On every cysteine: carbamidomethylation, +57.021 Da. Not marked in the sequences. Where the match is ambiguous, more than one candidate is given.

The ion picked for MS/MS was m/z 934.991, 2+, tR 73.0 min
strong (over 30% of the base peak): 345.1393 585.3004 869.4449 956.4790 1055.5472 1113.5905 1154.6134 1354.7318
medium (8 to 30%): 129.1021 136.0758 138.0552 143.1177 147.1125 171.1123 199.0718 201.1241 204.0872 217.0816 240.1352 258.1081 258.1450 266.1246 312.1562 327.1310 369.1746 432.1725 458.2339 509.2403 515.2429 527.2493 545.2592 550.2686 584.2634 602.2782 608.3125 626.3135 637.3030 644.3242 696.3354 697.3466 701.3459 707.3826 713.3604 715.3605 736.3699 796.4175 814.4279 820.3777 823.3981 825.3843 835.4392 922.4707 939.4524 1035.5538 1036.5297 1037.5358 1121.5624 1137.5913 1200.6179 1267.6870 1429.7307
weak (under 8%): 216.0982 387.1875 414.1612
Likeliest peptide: GISEQSLVVSGVQHQSTL - 99%
Chemical formula: C79H133N23O29
Monoisotopic mass: 1867.9640 Da
Share of listed intensity explained: 67%
Protein match: Alpha-2-antiplasmin (SERPINF2, P08697)
Residues: 367-384
Precursor neutral mass: 1867.967 Da
Order taken from the database: G1-I2, G11-V12, H14-L18
Ions assigned: 143.12 = a2, 171.11 = b2, 199.07 = internal SE-H2O, 201.12 = internal IS, 216.10 = internal QS, 217.08 = internal SE, 240.14 = b3-H2O, 258.11 = internal EQ, 258.15 = b3, 266.12 = internal QH, 327.13 = internal SEQ-H2O, 345.14 = internal SEQ, 369.17 = b4-H2O, 387.19 = b4, 432.17 = internal SEQS, 515.24 = b5, 584.26 = b6-H2O, 585.30 = y5, 602.28 = b6, 696.34 = y6-NH3, 697.35 = b7-H2O, 713.36 = y6, 715.36 = b7, 796.42 = b8-H2O, 814.43 = b8, 869.44 = y8, 939.45 = y9-NH3, 956.48 = y9, 1037.54 = y10-H2O, 1055.55 = y10, 1137.59 = y11-NH3, 1154.61 = y11, 1267.69 = y12, 1354.73 = y13

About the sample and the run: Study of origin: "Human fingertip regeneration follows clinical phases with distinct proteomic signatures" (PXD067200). The sample material stems from Homo sapiens. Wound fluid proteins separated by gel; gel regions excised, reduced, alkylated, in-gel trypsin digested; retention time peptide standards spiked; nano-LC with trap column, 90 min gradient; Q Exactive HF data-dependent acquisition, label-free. Experimental condition: material: wound fluid; clinical group: fingertip amputation wound; treatment: silicone finger cap. Proteins were digested with trypsin. Mass spectrometer used: Q Exactive HF.